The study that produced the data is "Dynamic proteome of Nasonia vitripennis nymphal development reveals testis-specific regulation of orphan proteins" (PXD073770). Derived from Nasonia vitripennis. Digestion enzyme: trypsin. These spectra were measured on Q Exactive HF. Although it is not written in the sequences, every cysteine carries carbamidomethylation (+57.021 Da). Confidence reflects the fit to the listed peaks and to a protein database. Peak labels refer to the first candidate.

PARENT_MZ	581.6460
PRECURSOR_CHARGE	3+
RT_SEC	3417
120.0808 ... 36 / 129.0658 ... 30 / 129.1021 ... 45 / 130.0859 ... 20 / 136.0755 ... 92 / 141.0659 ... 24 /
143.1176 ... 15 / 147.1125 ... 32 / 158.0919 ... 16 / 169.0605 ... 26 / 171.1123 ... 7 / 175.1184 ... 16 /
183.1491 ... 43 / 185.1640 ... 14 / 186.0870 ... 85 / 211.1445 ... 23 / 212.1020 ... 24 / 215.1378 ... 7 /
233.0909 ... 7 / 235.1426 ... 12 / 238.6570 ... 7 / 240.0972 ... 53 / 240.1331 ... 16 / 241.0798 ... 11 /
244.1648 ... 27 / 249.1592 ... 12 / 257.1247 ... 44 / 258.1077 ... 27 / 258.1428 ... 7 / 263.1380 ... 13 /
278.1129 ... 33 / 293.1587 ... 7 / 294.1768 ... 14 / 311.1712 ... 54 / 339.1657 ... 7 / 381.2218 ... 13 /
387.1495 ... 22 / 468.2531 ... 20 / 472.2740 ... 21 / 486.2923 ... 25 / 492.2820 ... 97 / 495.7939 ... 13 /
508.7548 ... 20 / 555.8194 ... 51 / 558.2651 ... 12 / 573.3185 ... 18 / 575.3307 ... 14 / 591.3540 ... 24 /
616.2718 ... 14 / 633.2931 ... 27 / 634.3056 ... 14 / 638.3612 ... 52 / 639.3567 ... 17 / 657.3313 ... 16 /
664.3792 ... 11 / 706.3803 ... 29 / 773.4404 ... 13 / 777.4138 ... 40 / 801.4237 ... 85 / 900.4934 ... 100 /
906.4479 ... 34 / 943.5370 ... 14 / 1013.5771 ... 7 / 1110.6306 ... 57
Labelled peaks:
147.1125: y1 +K
244.1648: y2 +P
381.2218: y3 +H
468.2531: y4 +S
638.3612: y6 +GI
801.4237: y7 +Y
900.4934: y8 +V
1013.5771: y9 +I
1110.6306: y10 +P
555.8194: y10^2
186.0870: b2 +AN
257.1247: b3 +A
633.2931: b6 +VYN
129.1021: y1-18
130.0859: y1-17
311.1712: y6-17^2
169.0605: b2-17
240.0972: b3-17
339.1657: b4-17
616.2718: b6-17
158.0919: a2
143.1176: internal AV-28
171.1123: internal AV
183.1491: internal PI-28
211.1445: internal PI
212.1020: internal NP
235.1426: internal VY-28
240.1331: internal GIS-18
258.1428: internal GIS
263.1380: internal VY
278.1129: internal YN
136.0755: Y immonium
Peptide: ANAVYNPIVYGISHPK (0.99)
Molecular formula: C81H123N21O22; Theoretical neutral mass: 1741.9152 Da; Cleavages seen: 11 of 15; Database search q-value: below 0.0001; Protein: G-protein coupled receptors family 1 profile domain-containing protein (100122456, A0A7M6UDE7); Protein positions: 327-342; Observed mass: 1741.916 Da